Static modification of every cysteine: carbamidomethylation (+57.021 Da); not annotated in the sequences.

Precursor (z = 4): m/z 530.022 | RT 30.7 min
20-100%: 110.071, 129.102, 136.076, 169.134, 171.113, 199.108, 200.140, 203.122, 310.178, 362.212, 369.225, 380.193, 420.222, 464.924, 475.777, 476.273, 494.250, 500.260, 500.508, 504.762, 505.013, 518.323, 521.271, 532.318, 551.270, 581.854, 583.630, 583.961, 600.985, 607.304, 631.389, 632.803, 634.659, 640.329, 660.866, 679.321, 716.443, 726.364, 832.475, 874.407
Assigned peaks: 521.271 is y5 | 505.013 is y18^4 M+1 | 380.193 is y7^2 | 504.762 is y18^4 | 110.071 is imm(H) | 607.304 is y16^3 | 640.329 is y17^3 | 136.076 is imm(Y) | 632.803 is y11^2 | 494.250 is y9^2 | 171.113 is a2 | 551.270 is y10^2 | 874.407 is y8 | 420.222 is y4 | 500.260 is b9-NH3^2 | 583.961 is y15^3 M+1 | 583.630 is y15^3 | 199.108 is b2
Best hit: TPVAKELNYNLDTHTSTGR (99%)
Monoisotopic mass: 2116.0549 Da; Explained intensity: 46%; Bonds covered: 11 of 18; Protein: Protein diaphanous homolog 3 (DIAPH3, Q9NSV4); Species: Homo sapiens; Neutral mass: 2116.059 Da; Order not shown by the fragments: K5-N8, T13-H14, S16-R19

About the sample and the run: Sample: Homo sapiens. Sample details: strain: HAP1; material: cells; genotype: ADO knockout, transfected with JUNB-FLAG plasmid; health: chronic myelogenous leukemia derived cell line; treatment: non-targeting control siRNA; dose: 25 nM siRNA; medium: IMDM; extract: JUNB-FLAG immunoprecipitation (Flag-Trap), Arg-C digest. Tandem mass spectra were obtained on Orbitrap Eclipse by means of HCD fragmentation.